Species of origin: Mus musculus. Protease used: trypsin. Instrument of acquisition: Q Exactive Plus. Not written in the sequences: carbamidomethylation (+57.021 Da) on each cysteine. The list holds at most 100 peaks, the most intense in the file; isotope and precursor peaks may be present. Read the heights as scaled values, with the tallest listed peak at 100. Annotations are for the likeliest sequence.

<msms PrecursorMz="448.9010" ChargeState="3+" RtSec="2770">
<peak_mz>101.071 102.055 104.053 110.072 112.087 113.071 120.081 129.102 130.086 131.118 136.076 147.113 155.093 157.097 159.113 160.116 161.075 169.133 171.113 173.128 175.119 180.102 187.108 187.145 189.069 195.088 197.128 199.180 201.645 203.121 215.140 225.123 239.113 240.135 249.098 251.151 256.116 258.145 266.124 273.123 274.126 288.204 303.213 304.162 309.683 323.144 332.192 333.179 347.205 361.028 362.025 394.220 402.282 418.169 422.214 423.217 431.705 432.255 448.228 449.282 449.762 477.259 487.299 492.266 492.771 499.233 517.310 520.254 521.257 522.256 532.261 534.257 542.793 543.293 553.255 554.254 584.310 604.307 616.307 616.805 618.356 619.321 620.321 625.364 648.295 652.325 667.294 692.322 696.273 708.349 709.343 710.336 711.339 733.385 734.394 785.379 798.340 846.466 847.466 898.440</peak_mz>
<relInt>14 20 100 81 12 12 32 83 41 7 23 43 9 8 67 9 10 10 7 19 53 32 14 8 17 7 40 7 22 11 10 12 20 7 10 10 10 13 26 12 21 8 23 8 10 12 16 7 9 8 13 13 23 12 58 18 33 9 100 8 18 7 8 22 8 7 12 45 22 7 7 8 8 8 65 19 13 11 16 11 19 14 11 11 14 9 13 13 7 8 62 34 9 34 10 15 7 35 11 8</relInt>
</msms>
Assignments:
104.053 imm M
110.072 imm H
112.087 imm R-NH3
175.119 y1
197.128 b2-CH4SO
201.645 y3++
303.213 y2
309.683 y5++
402.282 y3
492.266 y8++
492.771 y8++ iso1
499.233 b4
517.310 y4
542.793 y9++
543.293 y9++ iso1
584.310 y10-CH4SO++
616.307 y10++
616.805 y10++ iso1
618.356 y5
733.385 y6
734.394 y6 iso1
846.466 y7
847.466 y7 iso1
Ranked matches:
- LM(+15.99)THLDTDVKR (confidence 99%)
Explained intensity: 28% | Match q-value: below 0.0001 | Protein match: Chaperone Ric-8A (Ric8a, Q3TIR3) | Location: 379-389 | Measured neutral mass: 1343.681 Da | Order not shown by the fragments: none